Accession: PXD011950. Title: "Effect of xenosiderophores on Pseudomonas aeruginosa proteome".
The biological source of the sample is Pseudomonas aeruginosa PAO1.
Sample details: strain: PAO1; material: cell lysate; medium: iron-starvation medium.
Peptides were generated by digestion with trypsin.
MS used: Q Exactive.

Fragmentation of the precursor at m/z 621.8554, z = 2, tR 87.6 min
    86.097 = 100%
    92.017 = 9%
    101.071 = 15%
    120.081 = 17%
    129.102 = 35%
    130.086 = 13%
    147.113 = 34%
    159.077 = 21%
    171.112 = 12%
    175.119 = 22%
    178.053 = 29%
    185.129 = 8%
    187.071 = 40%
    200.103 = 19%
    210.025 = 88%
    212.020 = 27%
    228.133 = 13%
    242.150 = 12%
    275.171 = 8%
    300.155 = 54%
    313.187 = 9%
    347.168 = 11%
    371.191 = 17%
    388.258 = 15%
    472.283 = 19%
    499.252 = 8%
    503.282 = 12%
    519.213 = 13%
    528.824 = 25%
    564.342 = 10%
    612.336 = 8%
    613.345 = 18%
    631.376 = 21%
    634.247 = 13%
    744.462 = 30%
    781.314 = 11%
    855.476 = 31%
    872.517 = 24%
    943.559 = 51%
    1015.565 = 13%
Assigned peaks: y1 at 147.11 | y2 at 275.17 | y3 at 388.26 | y4 at 503.28 | y5 at 631.38 | y6 at 744.46 | y7 at 872.52 | y8 at 943.56 | y8²⁺ at 472.28 | y9²⁺ at 528.82 | y10²⁺ at 564.34 | b2 at 187.07 | b3 at 300.16 | b4 at 371.19 | b5 at 499.25 | b6 at 612.34 | y1-H2O at 129.10 | y1-NH3 at 130.09 | a2 at 159.08 | prec-NH3²⁺ at 613.35 | int AL at 185.13 | int AQ at 200.10 | int QL at 242.15 | int LAQ at 313.19 | immonium L/I at 86.10 | immonium Q at 101.07
Plausible peptides:
1. DALAQLKDLQK 99%
PTMs: none
Molecular formula: C54H95N15O18
Error: -1.4 ppm
Share of listed intensity explained: 67%
Bond coverage: 10 of 10
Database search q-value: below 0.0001
Protein match: Ribosome-recycling factor (frr, O82853)
Protein's organism: Pseudomonas aeruginosa